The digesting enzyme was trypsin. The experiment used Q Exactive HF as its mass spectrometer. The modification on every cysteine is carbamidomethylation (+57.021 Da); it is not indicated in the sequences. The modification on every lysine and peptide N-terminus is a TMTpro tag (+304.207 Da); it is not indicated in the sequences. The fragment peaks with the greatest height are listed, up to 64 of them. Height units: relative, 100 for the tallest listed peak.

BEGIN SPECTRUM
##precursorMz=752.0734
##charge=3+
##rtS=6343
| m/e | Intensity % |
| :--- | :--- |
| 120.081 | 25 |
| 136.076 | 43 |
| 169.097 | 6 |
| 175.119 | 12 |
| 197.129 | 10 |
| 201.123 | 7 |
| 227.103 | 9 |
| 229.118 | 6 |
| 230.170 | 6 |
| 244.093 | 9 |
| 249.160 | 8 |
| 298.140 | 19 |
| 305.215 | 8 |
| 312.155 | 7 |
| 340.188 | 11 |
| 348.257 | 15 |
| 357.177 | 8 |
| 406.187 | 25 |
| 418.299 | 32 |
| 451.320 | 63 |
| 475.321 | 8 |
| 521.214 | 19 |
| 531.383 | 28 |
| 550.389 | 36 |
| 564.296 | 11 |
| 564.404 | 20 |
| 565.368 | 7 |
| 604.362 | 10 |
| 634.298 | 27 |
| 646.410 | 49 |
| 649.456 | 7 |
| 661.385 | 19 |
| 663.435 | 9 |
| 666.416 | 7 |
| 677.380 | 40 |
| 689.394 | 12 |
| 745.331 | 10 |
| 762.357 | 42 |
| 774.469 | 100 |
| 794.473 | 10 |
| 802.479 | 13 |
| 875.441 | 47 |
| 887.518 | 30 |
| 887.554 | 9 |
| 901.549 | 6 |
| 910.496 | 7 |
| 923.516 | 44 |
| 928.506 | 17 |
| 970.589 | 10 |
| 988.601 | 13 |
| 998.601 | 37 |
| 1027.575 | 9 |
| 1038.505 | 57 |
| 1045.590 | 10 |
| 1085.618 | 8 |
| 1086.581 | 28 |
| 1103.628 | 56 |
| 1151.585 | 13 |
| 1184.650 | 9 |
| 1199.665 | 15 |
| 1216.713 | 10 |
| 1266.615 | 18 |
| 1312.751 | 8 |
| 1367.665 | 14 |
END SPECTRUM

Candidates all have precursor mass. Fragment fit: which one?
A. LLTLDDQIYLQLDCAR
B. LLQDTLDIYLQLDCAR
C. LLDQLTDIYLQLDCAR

Result: C, LLDQLTDIYLQLDCAR. How many b and y ions does each candidate match? 12 for A, 15 for B and 18 for C.

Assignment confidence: 0.99
Matched peaks:
| m/z | ion |
|---|---|
| 136.076 | immonium Y |
| 175.119 | y1 |
| 201.123 | int(LD-CO) |
| 229.118 | int(LD) |
| 244.093 | int(DQ) |
| 305.215 | intact tag |
| 357.177 | int(LDQ) |
| 406.187 | y3 |
| 418.299 | b1 |
| 521.214 | y4 |
| 531.383 | b2 |
| 634.298 | y5 |
| 646.410 | b3 |
| 745.331 | y6-NH3 |
| 762.357 | y6 |
| 774.469 | b4 |
| 875.441 | y7 |
| 887.554 | b5 |
| 970.589 | b6-H2O |
| 988.601 | b6 |
| 1038.505 | y8 |
| 1085.618 | b7-H2O |
| 1103.628 | b7 |
| 1151.585 | y9 |
| 1216.713 | b8 |
| 1266.615 | y10 |
| 1367.665 | y11 |